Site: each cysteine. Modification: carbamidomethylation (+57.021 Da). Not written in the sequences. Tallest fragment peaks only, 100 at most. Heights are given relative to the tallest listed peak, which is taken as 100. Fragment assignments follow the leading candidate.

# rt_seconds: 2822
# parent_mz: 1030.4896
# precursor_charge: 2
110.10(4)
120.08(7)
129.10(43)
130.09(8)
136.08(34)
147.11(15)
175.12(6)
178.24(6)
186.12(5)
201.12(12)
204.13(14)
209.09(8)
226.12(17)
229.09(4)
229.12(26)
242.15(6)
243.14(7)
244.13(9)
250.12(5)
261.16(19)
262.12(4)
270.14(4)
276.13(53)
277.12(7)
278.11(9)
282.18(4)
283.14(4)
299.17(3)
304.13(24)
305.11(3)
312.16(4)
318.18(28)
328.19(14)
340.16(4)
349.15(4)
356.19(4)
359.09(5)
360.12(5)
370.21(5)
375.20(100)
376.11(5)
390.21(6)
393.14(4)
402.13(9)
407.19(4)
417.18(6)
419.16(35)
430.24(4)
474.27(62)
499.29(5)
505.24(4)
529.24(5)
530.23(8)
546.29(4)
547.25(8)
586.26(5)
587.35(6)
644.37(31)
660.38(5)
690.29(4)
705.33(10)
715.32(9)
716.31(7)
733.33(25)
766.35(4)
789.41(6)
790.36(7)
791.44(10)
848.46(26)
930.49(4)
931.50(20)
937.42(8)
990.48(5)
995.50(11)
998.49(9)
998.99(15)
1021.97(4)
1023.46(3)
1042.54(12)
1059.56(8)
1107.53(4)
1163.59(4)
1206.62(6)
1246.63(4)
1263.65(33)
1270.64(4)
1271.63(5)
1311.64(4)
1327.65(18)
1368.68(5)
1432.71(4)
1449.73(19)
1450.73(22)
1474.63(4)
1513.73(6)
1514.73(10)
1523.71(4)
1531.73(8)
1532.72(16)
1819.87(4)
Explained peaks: 375.20 = y5+, 474.27 = y6+, 276.13 = a2+, 129.10 = y1-H2O+, 419.16 = b3+, 136.08 = imm(Y), 1263.65 = y14-CH4SO+, 644.37 = y8+, 318.18 = y4+, 848.46 = y10+, 733.33 = b5+, 304.13 = b2+, 1450.73 = y15-CH4SO+ M+1, 931.50 = y11-CH4SO+, 1449.73 = y15-CH4SO+, 261.16 = y3+, 1327.65 = y14+, 998.99 = precursor-CH4SO++ M+1, 147.11 = y1+, 204.13 = y2+, 995.50 = y11+, 791.44 = y9+, 1514.73 = y15+ M+1, 705.33 = a5+, 715.32 = b5-H2O+, 998.49 = precursor-CH4SO++, 244.13 = y3-NH3+, 402.13 = b3-NH3+, 937.42 = b7+, 1059.56 = y12-CH4SO+, 530.23 = b4-NH3+, 547.25 = b4+, 130.09 = y1-NH3+, 120.08 = imm(F), 790.36 = b6+, 243.14 = y3-H2O+, 1513.73 = y15+, 587.35 = y7+, 1206.62 = y13-CH4SO+, 529.24 = b4-H2O+, 186.12 = y2-H2O+, 1271.63 = y13+ M+1, 407.19 = int(YDK), 1270.64 = y13+, 1021.97 = precursor-NH3++, 262.12 = int(GFG), 229.09 = int(GGGG)
What it could be:
1. [Delta:H(2)C(2)]-NYDKWGFQM[Oxidation]GFGIVGGGGK [90%]
PTMs: an acetaldehyde adduct on the N-terminus and oxidation on M9
Precursor error: +1.2 ppm
Share of listed intensity explained: 72%
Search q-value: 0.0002
Observed mass: 2058.965 Da
Order not fixed by the main ion series: N1-Y2

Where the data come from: The sample was prepared from Prevotella intermedia ATCC 25611 = DSM 20706. Sample conditions: strain: ATCC 25611; medium: brain-heart infusion and tryptic soy broth with hemin, vitamin K and cysteine; time: 24 h growth. Digestion of the proteins employed trypsin. Instrument used: Orbitrap Fusion Lumos.